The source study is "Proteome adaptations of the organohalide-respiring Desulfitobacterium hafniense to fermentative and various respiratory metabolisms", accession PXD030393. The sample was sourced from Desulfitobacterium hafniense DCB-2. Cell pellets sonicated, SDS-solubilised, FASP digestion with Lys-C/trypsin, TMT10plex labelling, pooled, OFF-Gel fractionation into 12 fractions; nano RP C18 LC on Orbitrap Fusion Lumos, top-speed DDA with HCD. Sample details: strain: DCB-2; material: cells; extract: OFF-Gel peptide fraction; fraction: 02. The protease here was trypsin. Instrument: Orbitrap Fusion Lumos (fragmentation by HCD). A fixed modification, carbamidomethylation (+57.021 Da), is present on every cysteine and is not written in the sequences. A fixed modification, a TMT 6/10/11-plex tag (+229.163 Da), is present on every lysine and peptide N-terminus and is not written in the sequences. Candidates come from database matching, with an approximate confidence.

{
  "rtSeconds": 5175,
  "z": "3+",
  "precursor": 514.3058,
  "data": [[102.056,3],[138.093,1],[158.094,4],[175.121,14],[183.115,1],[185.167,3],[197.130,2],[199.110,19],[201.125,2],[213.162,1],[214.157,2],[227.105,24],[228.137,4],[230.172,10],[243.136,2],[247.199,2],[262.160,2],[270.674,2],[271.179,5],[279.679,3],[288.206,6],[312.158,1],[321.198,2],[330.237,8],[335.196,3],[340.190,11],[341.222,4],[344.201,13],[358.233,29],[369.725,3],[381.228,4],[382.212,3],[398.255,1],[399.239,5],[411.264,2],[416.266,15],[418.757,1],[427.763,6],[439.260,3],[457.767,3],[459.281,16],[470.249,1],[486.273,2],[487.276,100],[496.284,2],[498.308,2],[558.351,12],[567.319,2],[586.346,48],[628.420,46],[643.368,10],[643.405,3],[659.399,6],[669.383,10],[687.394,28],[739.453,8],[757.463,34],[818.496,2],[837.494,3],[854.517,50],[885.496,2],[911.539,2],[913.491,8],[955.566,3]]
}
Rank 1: QEVTPELVQLR
Match confidence: 0.99
Molecular formula: C65[13C]4H118N17[15N]O21; Precursor neutral mass: 1539.896 Da; Order taken from the database: L7-V8
Fragment ions: 102.056: Imm-E | 158.094: y1-NH3+ | 175.121: y1+ | 183.115: VT-H2O internal | 185.167: LV-CO internal | 199.110: TP internal | 201.125: VT internal | 213.162: LV internal | 227.105: PE internal | 228.137: VQ internal | 230.172: cleaved tag | 243.136: EL internal | 271.179: y2-NH3+ | 288.206: y2+ | 330.237: a1+ | 340.190: PEL internal | 341.222: LVQ internal | 358.233: b1+ | 398.255: y3-H2O+ | 399.239: y3-NH3+ | 416.266: y3+ | 418.757: y7-H2O++ | 427.763: y7++ | 439.260: PELV internal | 459.281: a2+ | 470.249: b2-NH3+ | 487.276: b2+ | 498.308: y4-NH3+ | 558.351: a3+ | 567.319: PELVQ internal | 586.346: b3+ | 628.420: y5+ | 659.399: a4+ | 669.383: b4-H2O+ | 687.394: b4+ | 739.453: y6-H2O+ | 757.463: y6+ | 837.494: y7-NH3+ | 854.517: y7+ | 885.496: a6+ | 913.491: b6+ | 955.566: y8+